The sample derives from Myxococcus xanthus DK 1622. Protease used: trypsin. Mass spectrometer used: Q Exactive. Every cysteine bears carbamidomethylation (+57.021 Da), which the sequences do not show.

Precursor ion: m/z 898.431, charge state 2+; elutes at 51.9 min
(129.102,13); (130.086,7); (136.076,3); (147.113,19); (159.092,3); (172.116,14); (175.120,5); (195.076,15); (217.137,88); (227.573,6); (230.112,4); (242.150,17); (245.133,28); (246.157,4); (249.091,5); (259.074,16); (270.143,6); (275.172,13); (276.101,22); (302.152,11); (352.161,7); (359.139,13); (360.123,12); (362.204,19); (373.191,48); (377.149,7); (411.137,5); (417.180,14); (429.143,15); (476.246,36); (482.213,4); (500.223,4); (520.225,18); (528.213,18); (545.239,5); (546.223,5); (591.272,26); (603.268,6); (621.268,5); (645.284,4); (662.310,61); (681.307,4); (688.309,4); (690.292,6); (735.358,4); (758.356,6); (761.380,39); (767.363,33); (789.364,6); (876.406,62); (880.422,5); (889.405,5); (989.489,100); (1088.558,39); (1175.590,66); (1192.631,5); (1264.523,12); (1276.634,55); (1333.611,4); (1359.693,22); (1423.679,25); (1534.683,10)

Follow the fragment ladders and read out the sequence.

Taking the precursor at m/z 898.431 with its charge of 2+, we get a neutral mass of 1794.847 Da.

Beginning at water plus a proton (19.018), read the y ions from the C-terminus:
y1 147.113: +128.095 = K
y(n) 275.172: +128.059 = possibly Q, or A + G
y(n) 362.204: +87.032 = S
y(n) 476.246: +114.042 = N
y(n) 591.272: +115.026 = D
y(n) 662.310: +71.038 = A
y(n) 761.380: +99.070 = V
y(n) 876.406: +115.026 = D
y(n) 989.489: +113.083 = L/I
y(n) 1088.558: +99.069 = V
y(n) 1175.590: +87.032 = S
y(n) 1276.634: +101.044 = T
y(n) 1423.679: +147.045 = M(+15.99)
Intact peptide (MH+) less the final y ion: 372.18 = perhaps W + W

Beginning at a proton (1.007), read the b ions from the N-terminus:
b2 245.133: +244.126 = possibly F + P, or L/I + M
b3 373.191: +128.058 = Q
b4 520.225: +147.034 = M(+15.99)
b5 621.268: +101.043 = T

These singly charged ions give only part of the sequence: [gap 244.126]QM(+15.99)TSVLDVADNS[gap 128.059]K. L = Leu or Ile.

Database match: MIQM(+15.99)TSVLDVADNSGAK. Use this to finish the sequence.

The gap of 244.126 is MI, calculated 244.125.
The gap of 128.059 is GA, calculated 128.059.
Whole peptide: calculated 1794.849 Da, measured 1794.847.

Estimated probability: 99%
Fragment matches:
- 129.102: y1-18
- 130.086: y1-17
- 147.113: y1
- 217.137: a2
- 242.150: internal IQ
- 245.133: b2
- 249.091: internal M(+15.99)T
- 275.172: y3
- 276.101: internal QM(+15.99)
- 359.139: internal QM(+15.99)T-18
- 362.204: y4
- 373.191: b3
- 377.149: internal QM(+15.99)T
- 476.246: y5
- 520.225: b4
- 591.272: y6
- 603.268: b5-18
- 621.268: b5
- 645.284: y7-17
- 662.310: y7
- 690.292: b6-18
- 761.380: y8
- 767.363: y15-18^2
- 789.364: b7-18
- 876.406: y9
- 989.489: y10
- 1088.558: y11
- 1175.590: y12
- 1276.634: y13
- 1423.679: y14